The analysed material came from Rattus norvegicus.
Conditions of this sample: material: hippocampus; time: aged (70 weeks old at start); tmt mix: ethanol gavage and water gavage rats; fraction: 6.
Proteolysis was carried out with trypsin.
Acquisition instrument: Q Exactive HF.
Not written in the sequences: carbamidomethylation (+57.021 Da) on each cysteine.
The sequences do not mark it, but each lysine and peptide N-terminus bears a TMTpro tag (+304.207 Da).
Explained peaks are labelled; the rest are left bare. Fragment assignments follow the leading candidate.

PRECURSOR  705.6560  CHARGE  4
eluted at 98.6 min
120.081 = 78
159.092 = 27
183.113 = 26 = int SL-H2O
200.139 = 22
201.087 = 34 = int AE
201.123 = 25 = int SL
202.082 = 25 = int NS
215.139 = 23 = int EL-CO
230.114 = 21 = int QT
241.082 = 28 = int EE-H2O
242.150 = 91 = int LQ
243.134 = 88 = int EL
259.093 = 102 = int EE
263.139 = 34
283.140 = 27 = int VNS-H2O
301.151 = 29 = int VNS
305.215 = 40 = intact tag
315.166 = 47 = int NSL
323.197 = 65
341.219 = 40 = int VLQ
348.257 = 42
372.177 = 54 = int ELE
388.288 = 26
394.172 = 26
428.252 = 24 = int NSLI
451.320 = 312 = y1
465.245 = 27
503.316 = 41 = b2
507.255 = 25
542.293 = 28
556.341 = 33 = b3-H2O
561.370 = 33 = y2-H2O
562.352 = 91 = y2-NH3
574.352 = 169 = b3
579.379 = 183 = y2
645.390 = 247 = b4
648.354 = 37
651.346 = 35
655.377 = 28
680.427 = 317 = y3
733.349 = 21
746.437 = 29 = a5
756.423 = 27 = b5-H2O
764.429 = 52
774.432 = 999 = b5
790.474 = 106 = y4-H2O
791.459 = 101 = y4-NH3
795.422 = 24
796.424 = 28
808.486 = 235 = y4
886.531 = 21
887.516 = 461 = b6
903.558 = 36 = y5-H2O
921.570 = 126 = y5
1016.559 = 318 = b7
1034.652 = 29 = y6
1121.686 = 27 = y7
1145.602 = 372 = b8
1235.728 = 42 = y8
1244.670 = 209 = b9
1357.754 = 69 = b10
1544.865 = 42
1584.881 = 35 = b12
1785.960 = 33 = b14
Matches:
1. PTAAELEEVLQVNSLIQTQK, probability 0.99
PTMs: only the fixed ones | Molecular formula: C112[13C]14H213N27[15N]4O40 | Calculated monoisotopic mass: 2818.5937 Da | Bonds covered: 17 of 19 | Measured neutral mass: 2818.595 Da